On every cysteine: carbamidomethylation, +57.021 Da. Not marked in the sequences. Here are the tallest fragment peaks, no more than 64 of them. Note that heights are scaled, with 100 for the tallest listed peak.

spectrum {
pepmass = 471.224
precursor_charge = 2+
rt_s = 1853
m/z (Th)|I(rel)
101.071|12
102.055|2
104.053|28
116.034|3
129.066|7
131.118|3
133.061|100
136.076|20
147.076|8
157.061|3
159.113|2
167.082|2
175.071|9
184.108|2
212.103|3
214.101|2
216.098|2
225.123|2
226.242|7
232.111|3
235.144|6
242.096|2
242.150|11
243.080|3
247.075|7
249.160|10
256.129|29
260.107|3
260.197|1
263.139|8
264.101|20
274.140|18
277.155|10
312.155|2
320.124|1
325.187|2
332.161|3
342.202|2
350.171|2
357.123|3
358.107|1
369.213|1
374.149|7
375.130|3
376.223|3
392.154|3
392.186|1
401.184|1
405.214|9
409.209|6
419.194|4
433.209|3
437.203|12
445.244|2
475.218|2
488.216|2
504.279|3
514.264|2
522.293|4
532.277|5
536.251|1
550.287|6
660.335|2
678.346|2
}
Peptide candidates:
1) SSVYLQMN	high
Chemical formula: C40H64N10O14S | Share of listed intensity explained: 85% | Bonds covered: 6 of 7 | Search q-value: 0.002 | Specificity: one end was not made by the enzyme | Order not fixed by the main ion series: none
Ions assigned: 133.061 -> y(1), 264.101 -> y(2), 175.071 -> b(2), 274.140 -> b(3), 437.203 -> b(4), 550.287 -> b(5), 678.346 -> b(6), 116.034 -> y(1)-NH3, 247.075 -> y(2)-NH3, 374.149 -> y(3)-H2O, 375.130 -> y(3)-NH3, 488.216 -> y(4)-NH3, 157.061 -> b(2)-H2O, 256.129 -> b(3)-H2O, 419.194 -> b(4)-H2O, 532.277 -> b(5)-H2O, 660.335 -> b(6)-H2O, 147.076 -> a(2), 409.209 -> a(4), 522.293 -> a(5), 232.111 -> int. QM-CO, 235.144 -> int. VY-CO, 242.150 -> int. LQ, 249.160 -> int. YL-CO, 260.107 -> int. QM, 263.139 -> int. VY, 277.155 -> int. YL, 332.161 -> int. SVY-H2O, 350.171 -> int. SVY, 376.223 -> int. VYL, 405.214 -> int. YLQ, 504.279 -> int. VYLQ, 536.251 -> int. YLQM, 101.071 -> Imm-Q, 104.053 -> Imm-M, 136.076 -> Imm-Y

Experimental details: Taxon: Homo sapiens. Experimental condition: material: spinal cord. Protease for the digest: trypsin. MS2 spectra: HCD, acquired on Orbitrap Exploris 480.